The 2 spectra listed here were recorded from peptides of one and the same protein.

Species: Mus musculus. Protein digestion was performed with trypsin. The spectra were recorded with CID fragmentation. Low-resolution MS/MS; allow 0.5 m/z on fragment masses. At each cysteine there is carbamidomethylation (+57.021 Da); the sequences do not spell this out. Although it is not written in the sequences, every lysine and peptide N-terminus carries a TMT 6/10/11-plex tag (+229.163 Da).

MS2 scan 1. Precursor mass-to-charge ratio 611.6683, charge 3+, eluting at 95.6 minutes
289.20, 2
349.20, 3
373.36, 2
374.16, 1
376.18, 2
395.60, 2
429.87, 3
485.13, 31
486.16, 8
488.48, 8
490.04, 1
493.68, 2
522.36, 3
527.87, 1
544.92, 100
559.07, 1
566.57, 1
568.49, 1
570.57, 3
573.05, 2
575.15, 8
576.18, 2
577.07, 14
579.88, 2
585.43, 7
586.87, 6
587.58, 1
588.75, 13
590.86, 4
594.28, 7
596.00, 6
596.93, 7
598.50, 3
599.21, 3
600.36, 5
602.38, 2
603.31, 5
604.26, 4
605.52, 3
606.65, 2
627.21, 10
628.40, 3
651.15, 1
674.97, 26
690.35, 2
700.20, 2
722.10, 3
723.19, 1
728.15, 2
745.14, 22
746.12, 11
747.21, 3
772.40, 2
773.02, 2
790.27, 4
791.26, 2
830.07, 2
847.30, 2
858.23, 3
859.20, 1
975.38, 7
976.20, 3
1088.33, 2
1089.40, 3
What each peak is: 485.13 y4, 486.16 y4 13C, 488.48 b7^2+, 544.92 b8^2+, 599.21 a4, 627.21 b4, 628.40 b4 13C, 674.97 b10^2+, 745.14 y6, 746.12 y6 13C, 790.27 b5, 791.26 b5 13C, 858.23 y7, 859.20 y7 13C, 975.38 b7, 976.20 b7 13C
Leading candidate: GQLVYGQLMEPVNR
Confidence in the match: 0.99
Other possibilities: n/a

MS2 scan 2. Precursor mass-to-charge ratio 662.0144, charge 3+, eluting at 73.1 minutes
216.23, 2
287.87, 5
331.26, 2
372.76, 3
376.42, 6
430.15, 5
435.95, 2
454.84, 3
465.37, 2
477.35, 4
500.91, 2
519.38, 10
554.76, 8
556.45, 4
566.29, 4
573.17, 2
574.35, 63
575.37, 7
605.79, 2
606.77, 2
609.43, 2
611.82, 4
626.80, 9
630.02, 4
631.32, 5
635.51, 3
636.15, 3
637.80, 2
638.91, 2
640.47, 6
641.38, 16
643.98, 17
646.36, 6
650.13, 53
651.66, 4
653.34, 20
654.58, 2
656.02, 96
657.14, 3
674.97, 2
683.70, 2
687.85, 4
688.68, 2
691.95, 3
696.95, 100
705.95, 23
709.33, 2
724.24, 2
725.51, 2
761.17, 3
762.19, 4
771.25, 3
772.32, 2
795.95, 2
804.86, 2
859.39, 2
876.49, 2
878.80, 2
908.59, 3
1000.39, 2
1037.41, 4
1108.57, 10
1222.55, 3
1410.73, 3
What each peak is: 287.87 y3^2+, 331.26 y4^2+, 376.42 y1, 465.37 y7-H2O^2+, 477.35 y2, 519.38 b7^2+, 554.76 b8^2+, 556.45 y3-H2O, 574.35 y3, 575.37 y3 13C, 611.82 b9^2+, 646.36 b4, 653.34 b10-H2O^2+, 656.02 p-H2O^3+, 696.95 b11-H2O^2+, 705.95 b11^2+, 725.51 y11-H2O^2+, 795.95 b13-H2O^2+, 876.49 y6, 908.59 b6, 1037.41 b7, 1108.57 b8, 1222.55 b9, 1410.73 b11
Leading candidate: STVEDFEANTSPTK
Confidence in the match: 0.99
Other possibilities: n/a

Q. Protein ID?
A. Protein FAM171B (Fam171b, Q14CH0).

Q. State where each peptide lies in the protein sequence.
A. GQLVYGQLMEPVNR (565-578), STVEDFEANTSPTK (782-795).

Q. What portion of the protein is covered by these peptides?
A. They cover 3% of the protein, 28 of its 825 residues.